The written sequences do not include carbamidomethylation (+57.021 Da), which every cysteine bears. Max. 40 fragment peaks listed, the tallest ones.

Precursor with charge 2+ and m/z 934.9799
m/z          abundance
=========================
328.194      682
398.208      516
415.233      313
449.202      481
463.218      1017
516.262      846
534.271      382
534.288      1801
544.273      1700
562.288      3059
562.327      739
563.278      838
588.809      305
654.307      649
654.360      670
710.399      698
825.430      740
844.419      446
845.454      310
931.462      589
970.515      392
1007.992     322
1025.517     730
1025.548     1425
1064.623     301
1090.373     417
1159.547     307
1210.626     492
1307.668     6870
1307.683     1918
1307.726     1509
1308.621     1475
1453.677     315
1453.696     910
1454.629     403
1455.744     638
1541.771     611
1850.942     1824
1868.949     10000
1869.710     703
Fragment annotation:
- y6, 710.399
- y7, 825.430
- y9, 1025.548
- y11, 1210.626
- y12, 1307.668
- y14, 1541.771
- b5, 562.288
- b8, 844.419
- b9, 931.462
- b11, 1159.547
- b13, 1453.696
- b5-H2O, 544.273
- prec, 1868.949
- int. VDSF, 449.202
- int. SIDF, 463.218
Ranking:
1) IVDSFPGQSIDFFGALR | 99%
Molecular formula: C87H129N21O25
Calculated monoisotopic mass: 1867.9468 Da
Bonds covered: 8 of 16
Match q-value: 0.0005
Neutral mass: 1867.945 Da

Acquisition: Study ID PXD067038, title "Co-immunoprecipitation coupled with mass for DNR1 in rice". Organism: Oryza sativa. Sample conditions: strain: Zhonghua 11; genotype: pAct::DNR1-Flag transgenic; treatment: anti-Flag co-immunoprecipitation of DNR1-Flag; extract: anti-Flag immunoprecipitate, gel band. Digestion was done with trypsin. Setup: autoflex, CID.